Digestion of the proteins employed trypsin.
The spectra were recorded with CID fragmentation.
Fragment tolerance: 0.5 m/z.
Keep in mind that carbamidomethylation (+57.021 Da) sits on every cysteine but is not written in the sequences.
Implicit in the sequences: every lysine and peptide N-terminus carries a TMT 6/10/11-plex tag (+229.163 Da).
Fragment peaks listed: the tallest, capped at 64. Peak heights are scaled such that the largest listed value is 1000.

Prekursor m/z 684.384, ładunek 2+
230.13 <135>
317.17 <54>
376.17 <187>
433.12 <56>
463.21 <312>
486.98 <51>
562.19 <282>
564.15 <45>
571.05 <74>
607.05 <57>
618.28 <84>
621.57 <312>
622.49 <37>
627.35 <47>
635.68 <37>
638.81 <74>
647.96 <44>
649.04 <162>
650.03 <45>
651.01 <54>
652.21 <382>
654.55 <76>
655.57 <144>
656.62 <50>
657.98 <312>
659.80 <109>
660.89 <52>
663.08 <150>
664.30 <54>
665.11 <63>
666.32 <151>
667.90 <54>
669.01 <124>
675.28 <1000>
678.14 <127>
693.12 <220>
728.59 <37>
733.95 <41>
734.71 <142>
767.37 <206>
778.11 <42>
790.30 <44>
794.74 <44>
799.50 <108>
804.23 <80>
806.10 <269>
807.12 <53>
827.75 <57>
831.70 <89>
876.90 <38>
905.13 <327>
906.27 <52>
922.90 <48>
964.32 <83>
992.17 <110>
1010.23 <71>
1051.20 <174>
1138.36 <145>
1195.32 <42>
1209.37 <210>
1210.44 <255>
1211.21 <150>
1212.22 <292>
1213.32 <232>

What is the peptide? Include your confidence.
SSCEIVSK 99%

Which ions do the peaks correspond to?
463.21 [y2 +SK], 562.19 [y3 +V], 804.23 [y5 +EI], 964.32 [y6 +C], 1051.20 [y7 +S], 317.17 [b1 +S], 564.15 [b3 +SC], 693.12 [b4 +E], 806.10 [b5 +I], 905.13 [b6 +V], 992.17 [b7 +S], 665.11 [a4], 376.17 [y1 or a2], 807.12 [b5 isotope], 906.27 [b6 isotope]

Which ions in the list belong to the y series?
y2, y3, y5, y6 and y7.

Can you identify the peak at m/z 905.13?
Identity of m/z 905.13: b6 - the first 6 residues (SSCEIV), charge 1+.